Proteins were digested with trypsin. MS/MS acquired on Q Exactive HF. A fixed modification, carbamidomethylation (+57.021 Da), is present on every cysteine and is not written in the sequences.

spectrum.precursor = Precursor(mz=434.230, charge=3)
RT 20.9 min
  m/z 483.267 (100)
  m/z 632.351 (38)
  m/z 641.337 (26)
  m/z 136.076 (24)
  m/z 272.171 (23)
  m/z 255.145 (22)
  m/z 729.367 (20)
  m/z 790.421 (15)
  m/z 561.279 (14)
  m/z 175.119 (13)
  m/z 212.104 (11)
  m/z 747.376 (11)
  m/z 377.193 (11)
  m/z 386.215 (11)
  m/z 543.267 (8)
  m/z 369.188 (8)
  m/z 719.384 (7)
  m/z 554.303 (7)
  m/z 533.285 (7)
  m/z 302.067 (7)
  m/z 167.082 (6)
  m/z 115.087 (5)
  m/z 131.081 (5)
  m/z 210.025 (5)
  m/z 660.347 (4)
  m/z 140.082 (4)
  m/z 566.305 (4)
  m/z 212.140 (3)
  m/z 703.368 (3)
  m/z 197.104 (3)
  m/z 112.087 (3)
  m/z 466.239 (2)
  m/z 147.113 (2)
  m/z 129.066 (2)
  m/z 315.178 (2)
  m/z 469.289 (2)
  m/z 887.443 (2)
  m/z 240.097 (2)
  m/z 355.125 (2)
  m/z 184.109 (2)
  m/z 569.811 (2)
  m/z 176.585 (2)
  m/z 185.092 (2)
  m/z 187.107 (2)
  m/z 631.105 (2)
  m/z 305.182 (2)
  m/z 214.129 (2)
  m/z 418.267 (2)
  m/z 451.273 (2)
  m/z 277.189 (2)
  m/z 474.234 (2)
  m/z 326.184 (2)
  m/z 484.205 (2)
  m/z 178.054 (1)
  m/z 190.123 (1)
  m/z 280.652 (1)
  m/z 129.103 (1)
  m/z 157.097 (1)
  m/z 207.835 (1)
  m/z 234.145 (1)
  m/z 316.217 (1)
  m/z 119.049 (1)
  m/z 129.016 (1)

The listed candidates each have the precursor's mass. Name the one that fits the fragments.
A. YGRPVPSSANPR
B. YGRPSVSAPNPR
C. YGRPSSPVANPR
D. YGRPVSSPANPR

B, which is YGRPSVSAPNPR.

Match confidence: 99%
Marked peaks: 483.267: y4, 632.351: a6, 641.337: y6, 136.076: Imm-Y, 272.171: y2, 255.145: y2-NH3, 729.367: b7-H2O, 561.279: b5, 175.119: y1, 212.104: internal PN, 747.376: b7, 377.193: b3, 386.215: y3, 543.267: b5-H2O, 369.188: y3-NH3, 719.384: a7, 554.303: y5, 533.285: a5, 167.082: internal PS-H2O, 660.347: b6, 112.087: Imm-R-NH3, 466.239: y4-NH3, 184.109: internal PN-CO, 185.092: internal PS, 187.107: internal SV, 214.129: internal GR, 157.097: internal PS-CO